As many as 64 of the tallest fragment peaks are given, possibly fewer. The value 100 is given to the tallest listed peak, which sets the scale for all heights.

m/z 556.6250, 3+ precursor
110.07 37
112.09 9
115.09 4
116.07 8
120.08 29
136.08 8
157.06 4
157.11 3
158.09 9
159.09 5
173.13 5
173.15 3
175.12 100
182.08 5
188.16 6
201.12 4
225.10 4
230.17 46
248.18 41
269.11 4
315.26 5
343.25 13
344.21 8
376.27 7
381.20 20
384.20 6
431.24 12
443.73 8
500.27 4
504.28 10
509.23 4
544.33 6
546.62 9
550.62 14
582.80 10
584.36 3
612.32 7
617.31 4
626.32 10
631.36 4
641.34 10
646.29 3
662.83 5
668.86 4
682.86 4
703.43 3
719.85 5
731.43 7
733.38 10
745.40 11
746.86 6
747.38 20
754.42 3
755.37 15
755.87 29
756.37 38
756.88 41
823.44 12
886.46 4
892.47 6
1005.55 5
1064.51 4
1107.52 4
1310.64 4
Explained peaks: no ion series assigned
Likeliest peptide: no reliable match
Measured neutral mass: 1666.853 Da

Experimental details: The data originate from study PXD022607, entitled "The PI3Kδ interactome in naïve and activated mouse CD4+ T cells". This sample is of Mus musculus origin. Sample conditions: material: CD4+ T cell blasts; extract: streptavidin affinity purification; mixed: p110δ-AviTag vs control pull-down, unstimulated vs TCR-stimulated. Proteolysis: trypsin. These are HCD spectra acquired on Q Exactive Plus.